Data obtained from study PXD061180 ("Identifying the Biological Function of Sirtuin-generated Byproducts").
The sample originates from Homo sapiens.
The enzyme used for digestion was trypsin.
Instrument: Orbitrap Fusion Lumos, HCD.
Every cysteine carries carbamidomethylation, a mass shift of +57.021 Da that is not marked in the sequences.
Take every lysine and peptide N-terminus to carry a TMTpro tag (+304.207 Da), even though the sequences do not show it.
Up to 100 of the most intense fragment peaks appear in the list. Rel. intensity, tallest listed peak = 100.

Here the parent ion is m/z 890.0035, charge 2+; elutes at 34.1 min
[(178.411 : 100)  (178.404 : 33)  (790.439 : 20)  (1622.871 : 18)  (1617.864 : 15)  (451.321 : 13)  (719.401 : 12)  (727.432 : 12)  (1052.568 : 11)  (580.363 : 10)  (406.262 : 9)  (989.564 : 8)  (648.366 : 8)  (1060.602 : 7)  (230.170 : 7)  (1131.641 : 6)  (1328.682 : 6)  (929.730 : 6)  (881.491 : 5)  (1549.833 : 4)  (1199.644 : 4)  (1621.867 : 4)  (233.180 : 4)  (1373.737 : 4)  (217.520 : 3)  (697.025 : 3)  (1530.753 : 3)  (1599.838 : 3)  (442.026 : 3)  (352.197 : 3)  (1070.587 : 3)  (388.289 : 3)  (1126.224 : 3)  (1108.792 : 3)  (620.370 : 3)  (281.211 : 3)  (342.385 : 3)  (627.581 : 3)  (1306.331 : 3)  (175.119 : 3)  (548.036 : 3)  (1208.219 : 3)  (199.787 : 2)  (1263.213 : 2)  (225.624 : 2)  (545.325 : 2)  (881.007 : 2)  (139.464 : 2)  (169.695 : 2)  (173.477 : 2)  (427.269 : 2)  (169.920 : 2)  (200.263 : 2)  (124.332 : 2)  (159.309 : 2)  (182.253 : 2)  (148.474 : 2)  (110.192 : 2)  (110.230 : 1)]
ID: TNQAAVYFEK
How sure: high, 99%
Modifications: only the fixed ones
Molecular formula: C69[13C]14H129N15[15N]4O23
Matched intensity: 33%
Bond coverage: 7 of 9
Protein: Stress-induced-phosphoprotein 1 (STIP1, P31948)
Peptide ends: one end was not made by the enzyme
Order not fixed by the main ion series: N2-Q3, V6-Y7
Matched peaks:
* 406.262 = b(1)
* 451.321 = y(1)
* 580.363 = y(2)
* 620.370 = a(3)
* 648.366 = b(3)
* 719.401 = b(4)
* 727.432 = y(3)
* 790.439 = b(5)
* 881.491 = prec-NH3++
* 989.564 = y(5)
* 1052.568 = b(7)
* 1060.602 = y(6)
* 1131.641 = y(7)
* 1199.644 = b(8)
* 1328.682 = b(9)
* 1373.737 = y(9)